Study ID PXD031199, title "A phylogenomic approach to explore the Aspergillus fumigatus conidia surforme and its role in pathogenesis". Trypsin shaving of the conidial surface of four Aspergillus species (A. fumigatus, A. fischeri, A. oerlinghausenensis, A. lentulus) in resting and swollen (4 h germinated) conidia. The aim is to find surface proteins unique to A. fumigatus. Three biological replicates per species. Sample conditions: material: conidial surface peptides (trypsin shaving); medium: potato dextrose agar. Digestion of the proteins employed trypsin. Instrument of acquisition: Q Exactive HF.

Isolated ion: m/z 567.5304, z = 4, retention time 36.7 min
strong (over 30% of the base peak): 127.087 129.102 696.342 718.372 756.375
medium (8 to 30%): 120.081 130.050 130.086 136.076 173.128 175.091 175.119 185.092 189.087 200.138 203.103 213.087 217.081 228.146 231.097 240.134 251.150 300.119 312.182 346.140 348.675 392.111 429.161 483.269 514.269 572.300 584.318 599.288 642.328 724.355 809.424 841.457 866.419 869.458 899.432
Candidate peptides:
  RAPTGTNSNLSETEIPSAEHR	0.90
Modified residues: none | Molecular formula: C92H151N31O36 | Explained intensity: 31% | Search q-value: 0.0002 | Residues whose order the peaks leave open: R1-A2, P3-G5, N7-N9, L10-E14, S17-E19
Labelled peaks: 175.12 = y1, 228.15 = b2, 312.18 = y2, 348.68 = y6^2+, 483.27 = b5, 584.32 = b6, 599.29 = y5, 696.34 = y6, 809.42 = y7, 899.43 = b9
Further peaks fit a co-eluting peptide: GGRTAAQNIIPSSTGAAK/3 at m/z 567.31, with 642.33 = b7, 718.37 = y8, 756.38 = b8, 869.46 = b9